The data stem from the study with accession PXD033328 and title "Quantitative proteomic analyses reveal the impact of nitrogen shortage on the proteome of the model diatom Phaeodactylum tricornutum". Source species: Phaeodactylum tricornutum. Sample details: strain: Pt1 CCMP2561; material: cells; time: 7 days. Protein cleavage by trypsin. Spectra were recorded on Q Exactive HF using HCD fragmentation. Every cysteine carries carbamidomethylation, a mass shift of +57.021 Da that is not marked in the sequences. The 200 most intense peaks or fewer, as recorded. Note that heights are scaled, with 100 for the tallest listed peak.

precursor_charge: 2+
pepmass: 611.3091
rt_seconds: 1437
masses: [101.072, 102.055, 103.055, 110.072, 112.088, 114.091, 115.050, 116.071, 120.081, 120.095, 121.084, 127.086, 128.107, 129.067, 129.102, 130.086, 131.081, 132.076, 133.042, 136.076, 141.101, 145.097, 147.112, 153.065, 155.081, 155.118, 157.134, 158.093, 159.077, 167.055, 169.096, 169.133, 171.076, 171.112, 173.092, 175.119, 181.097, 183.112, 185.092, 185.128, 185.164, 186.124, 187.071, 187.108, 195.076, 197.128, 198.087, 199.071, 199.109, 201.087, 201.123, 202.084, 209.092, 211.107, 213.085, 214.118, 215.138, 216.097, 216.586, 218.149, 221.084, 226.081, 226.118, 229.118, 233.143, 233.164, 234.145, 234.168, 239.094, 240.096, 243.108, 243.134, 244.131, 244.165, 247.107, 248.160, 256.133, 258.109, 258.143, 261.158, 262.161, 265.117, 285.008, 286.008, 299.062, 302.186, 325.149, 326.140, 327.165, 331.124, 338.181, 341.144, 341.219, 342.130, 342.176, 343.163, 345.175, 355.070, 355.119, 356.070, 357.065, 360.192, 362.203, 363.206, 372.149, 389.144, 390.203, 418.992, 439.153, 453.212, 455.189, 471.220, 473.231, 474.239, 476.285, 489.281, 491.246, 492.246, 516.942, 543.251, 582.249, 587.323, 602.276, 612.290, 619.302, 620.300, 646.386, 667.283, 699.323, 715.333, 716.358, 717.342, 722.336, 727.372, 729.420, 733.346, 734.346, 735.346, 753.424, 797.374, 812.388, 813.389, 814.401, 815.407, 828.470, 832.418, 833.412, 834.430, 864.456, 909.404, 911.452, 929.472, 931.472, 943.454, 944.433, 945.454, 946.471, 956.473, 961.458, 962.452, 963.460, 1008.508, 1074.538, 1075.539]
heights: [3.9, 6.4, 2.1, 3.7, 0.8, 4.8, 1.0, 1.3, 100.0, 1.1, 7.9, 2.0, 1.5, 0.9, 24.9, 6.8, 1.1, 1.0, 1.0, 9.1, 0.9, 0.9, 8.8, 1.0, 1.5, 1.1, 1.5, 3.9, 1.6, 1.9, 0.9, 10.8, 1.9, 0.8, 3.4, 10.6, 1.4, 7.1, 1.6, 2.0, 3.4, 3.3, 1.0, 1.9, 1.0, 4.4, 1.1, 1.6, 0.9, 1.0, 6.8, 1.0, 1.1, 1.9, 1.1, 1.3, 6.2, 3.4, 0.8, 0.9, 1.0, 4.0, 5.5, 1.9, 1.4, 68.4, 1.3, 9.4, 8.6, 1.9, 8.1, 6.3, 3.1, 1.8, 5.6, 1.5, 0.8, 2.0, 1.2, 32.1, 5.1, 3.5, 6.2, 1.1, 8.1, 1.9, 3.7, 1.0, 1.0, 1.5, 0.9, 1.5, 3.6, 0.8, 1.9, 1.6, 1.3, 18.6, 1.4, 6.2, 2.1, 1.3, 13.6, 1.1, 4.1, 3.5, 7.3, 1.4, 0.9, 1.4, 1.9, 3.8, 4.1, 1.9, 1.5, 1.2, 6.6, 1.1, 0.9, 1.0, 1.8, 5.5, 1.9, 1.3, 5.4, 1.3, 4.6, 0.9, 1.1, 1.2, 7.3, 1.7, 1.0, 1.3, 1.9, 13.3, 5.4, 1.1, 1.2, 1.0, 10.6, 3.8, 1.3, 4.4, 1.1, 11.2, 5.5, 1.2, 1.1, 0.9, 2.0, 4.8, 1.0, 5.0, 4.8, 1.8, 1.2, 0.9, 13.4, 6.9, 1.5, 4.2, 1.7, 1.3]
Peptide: FLEVNQETNK
Certainty: 99%
Modifications: none | Formula: C53H84N14O19 | Precursor mass error: -0.1 ppm | Intensity explained: 60% | Backbone bonds with an ion: 9 of 9 | Protein match: S1 motif domain-containing protein (PHATRDRAFT_10847, B7FU58) | Protein positions: 160-169 | Species: Phaeodactylum tricornutum | Order not shown by the fragments: none
Fragment matches: 101.072 [imm. Q], 102.055 [imm. E], 120.081 [imm. F], 121.084 [imm. F 13C], 129.102 [y1-H2O], 130.086 [y1-NH3], 147.112 [y1], 186.124 [internal VN-CO], 198.087 [internal TN-H2O], 201.123 [internal EV-CO], 211.107 [internal EV-H2O], 214.118 [internal VN], 215.138 [internal LE-CO], 216.097 [internal TN], 229.118 [internal EV], 233.164 [a2], 234.168 [a2 13C], 240.096 [internal QE-H2O], 243.108 [internal NQ], 243.134 [internal LE], 244.131 [y2-NH3], 258.109 [internal QE], 261.158 [b2], 262.161 [b2 13C], 325.149 [internal EVN-H2O], 342.176 [internal VNQ], 343.163 [internal EVN], 345.175 [y3-NH3], 362.203 [y3], 363.206 [y3 13C], 372.149 [internal NQE], 390.203 [b3], 471.220 [internal EVNQ], 473.231 [y4-H2O], 474.239 [y4-H2O 13C], 491.246 [y4], 492.246 [y4 13C], 602.276 [y5-NH3], 619.302 [y5], 620.300 [y5 13C], 715.333 [y6-H2O], 733.346 [y6], 734.346 [y6 13C], 735.346 [y6 13C2], 832.418 [y7], 943.454 [b8-H2O], 944.433 [b8-NH3], 961.458 [b8], 1074.538 [y9], 1075.539 [y9 13C]